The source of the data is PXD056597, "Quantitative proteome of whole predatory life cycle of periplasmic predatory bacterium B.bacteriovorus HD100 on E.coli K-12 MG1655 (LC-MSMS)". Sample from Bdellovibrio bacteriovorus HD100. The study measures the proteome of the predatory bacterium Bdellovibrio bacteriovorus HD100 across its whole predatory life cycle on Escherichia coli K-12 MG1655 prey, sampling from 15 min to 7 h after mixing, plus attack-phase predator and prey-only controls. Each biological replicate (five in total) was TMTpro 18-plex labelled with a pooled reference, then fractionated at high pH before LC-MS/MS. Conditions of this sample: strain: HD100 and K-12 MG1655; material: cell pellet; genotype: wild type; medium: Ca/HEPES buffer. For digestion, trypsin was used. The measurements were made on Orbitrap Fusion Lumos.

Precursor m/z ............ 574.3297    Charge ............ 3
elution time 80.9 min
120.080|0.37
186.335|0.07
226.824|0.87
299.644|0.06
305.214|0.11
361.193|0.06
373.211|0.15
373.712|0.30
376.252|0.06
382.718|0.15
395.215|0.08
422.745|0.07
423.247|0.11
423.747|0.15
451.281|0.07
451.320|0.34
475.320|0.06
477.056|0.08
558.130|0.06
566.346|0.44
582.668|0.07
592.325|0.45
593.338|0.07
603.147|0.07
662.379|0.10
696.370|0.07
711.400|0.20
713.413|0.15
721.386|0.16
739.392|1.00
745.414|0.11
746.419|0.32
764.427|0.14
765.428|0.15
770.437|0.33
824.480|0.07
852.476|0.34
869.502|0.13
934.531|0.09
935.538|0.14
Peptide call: (+304.21)-DATFIVGFDK(+304.21) - confident
Error: -1.2 ppm; Cleavages seen: 7 of 9; From protein: Uncharacterized protein (Bd1089, Q6MNY5); Observed mass: 1719.967 Da; Order not shown by the fragments: D1-T3
Fragment matches: 120.080 (imm F), 305.214 (whole tag), 451.320 (y1), 566.346 (y2), 592.325 (b3), 711.400 (a4), 713.413 (y3), 721.386 (b4-H2O), 739.392 (b4), 770.437 (y4), 824.480 (a5), 852.476 (b5), 869.502 (y5)